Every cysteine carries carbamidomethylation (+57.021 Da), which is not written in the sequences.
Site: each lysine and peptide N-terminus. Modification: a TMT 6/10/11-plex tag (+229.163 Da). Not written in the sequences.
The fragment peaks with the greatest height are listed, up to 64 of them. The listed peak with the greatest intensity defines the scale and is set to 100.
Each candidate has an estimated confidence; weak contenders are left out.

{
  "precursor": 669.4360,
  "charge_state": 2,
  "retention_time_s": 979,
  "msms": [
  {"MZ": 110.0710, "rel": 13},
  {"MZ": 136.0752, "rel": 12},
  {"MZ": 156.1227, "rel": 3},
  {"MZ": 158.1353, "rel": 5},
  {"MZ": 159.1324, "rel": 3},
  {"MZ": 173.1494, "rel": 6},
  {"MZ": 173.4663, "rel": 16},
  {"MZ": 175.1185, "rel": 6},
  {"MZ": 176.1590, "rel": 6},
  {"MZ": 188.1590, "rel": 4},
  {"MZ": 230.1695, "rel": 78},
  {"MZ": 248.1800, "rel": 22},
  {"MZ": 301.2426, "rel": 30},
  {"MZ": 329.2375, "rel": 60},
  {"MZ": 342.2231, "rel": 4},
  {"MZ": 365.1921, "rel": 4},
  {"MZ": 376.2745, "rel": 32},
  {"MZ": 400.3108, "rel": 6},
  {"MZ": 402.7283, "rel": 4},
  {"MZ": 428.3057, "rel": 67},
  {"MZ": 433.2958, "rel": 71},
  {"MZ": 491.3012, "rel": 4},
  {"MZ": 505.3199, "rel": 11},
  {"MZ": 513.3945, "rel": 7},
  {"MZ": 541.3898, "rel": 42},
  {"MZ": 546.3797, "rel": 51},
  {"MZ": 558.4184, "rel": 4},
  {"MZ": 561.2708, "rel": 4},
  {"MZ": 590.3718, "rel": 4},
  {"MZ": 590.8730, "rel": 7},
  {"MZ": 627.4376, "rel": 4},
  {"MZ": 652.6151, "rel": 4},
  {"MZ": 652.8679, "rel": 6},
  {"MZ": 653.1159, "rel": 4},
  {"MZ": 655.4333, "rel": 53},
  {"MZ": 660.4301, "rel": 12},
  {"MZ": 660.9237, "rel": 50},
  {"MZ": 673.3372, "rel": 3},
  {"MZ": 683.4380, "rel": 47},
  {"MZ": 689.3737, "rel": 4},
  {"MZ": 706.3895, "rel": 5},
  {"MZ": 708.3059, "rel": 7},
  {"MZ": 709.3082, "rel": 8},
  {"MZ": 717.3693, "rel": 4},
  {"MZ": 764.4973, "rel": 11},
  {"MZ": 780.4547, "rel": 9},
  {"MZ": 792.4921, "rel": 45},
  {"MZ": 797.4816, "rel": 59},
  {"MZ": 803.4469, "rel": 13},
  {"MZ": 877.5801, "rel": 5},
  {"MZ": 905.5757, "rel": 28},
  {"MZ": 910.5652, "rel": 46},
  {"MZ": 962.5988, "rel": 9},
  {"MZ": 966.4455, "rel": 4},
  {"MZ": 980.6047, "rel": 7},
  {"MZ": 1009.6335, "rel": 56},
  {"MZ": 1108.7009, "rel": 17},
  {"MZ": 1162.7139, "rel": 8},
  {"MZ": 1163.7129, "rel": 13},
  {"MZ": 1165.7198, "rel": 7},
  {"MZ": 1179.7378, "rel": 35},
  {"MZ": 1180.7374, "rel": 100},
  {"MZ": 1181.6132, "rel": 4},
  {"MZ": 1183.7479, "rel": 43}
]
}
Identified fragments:
ion	m/z
tag ion	230.1695
y2	433.2958
b2	428.3057
b1	329.2375
y5	797.4816
y7	1009.6335
b4	655.4333
y3	546.3797
p-NH3++	660.9237
y4	683.4380
y6	910.5652
b5	792.4921
b3	541.3898
y1	376.2745
a1	301.2426
b6	905.5757
Imm-H	110.0710
p-H2O++	660.4301
a5	764.4973
y7++	505.3199
b7	962.5988
y5-NH3	780.4547
a3	513.3945
a2	400.3108
a6	877.5801
a4	627.4376
y4++	342.2231
INH internal	365.1921
Plausible peptides:
  VVINHLGK | very strong
Modified residues: only the fixed ones; Molecular formula: C56[13C]8H110N14[15N]2O14; Monoisotopic mass: 1336.8597 Da; Error: -1.6 ppm; Intensity explained: 69%; From protein: T-complex protein 1 subunit theta-like protein (CTHT_0026160, G0S6B5); Organism: Chaetomium thermophilum; Neutral mass: 1336.857 Da

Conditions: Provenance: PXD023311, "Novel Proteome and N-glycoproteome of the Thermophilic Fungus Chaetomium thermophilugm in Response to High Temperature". The biological source of the sample is Thermochaetoides thermophila. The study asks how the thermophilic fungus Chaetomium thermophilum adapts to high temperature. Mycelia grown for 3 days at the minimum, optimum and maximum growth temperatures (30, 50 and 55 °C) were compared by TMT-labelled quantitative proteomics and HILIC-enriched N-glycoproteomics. Sample details: strain: CGMCC 3.17990; material: mycelium; medium: CCM medium; time: 3 days growth; temperature: 30, 50 and 55 °C mixed in one TMT set; fraction: 9. Protein cleavage by trypsin. Setup: Q Exactive Plus, HCD.